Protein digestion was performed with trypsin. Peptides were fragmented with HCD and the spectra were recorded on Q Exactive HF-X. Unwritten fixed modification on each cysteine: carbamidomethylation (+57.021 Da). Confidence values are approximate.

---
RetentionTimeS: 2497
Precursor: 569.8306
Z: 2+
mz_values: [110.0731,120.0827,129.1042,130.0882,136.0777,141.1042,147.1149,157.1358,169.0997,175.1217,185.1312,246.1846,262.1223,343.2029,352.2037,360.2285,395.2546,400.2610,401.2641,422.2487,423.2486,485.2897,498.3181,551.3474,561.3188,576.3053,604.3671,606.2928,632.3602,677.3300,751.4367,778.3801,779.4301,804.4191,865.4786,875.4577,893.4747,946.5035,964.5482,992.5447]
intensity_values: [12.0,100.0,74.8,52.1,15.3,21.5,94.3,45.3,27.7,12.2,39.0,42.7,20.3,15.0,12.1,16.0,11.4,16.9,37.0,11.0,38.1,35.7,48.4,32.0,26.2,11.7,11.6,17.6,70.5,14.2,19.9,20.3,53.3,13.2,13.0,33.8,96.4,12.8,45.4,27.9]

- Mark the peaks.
  147.1149 (y1); 246.1846 (y2); 360.2285 (y3); 485.2897 (b5); 632.3602 (b6); 779.4301 (b7); 893.4747 (b8); 992.5447 (b9); 129.1042 (y1-H2O); 130.0882 (y1-NH3); 343.2029 (y3-NH3); 875.4577 (b8-H2O); 604.3671 (a6); 751.4367 (a7); 865.4786 (a8); 964.5482 (a9); 561.3188 (prec-NH3^2); 262.1223 (int FN); 120.0827 (immonium F)

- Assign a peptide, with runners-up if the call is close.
  RTGAVFFNVK [almost certain, 99%]

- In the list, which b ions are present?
  b5, b6, b7, b8 and b9.

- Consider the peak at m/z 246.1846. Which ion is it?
  m/z 246.1846 is due to y2, that is, the last 2 residues (VK), charge 1+.

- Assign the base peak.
  The peak at m/z 120.0827 belongs to immonium F, i.e. the immonium ion of phenylalanine.